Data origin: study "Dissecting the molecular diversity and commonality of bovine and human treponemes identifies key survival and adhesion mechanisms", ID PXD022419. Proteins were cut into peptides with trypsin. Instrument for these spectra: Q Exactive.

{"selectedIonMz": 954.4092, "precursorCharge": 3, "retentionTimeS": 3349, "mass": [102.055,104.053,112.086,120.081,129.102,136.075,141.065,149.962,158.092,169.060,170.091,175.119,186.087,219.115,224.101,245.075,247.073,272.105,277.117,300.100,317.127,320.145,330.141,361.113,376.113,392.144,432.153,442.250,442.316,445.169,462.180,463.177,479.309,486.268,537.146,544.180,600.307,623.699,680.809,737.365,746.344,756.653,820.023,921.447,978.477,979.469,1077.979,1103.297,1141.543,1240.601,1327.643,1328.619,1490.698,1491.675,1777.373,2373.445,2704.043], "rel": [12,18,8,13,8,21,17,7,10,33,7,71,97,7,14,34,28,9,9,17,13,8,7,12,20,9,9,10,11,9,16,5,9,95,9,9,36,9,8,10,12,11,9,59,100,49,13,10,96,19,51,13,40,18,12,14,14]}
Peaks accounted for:
- 175.119: y1
- 486.268: y4
- 600.307: y5
- 737.365: y6
- 921.447: y8
- 978.477: y9
- 1141.543: y10
- 1240.601: y11
- 1327.643: y12
- 1490.698: y13
- 186.087: b2
- 317.127: b3
- 432.153: b4
- 169.060: b2-NH3
- 300.100: b3-NH3
- 158.092: a2
- 245.075: int(DE)
- 247.073: int(MD)
- 277.117: int(EF)
- 361.113: int(NMD)
- 376.113: int(MDE)
- 392.144: int(DEF)
- 463.177: int(DEFA)
- 102.055: imm(E)
- 104.053: imm(M)
- 112.086: imm(R-NH3)
- 120.081: imm(F)
- 136.075: imm(Y)
Candidates:
1) ANMDEFAMGSSTEYSVYGPSHNPVDR	99%
PTMs: none
Monoisotopic mass: 2860.2069 Da
Explained intensity: 73%
Protein match: Glutamyl-tRNA(Gln) amidotransferase subunit A (gatA, A0AA87TEE6)
Location: 126-151
Measured neutral mass: 2860.206 Da
Order not shown by the fragments: A1-N2, E5-E13, P19-S20, P23-D25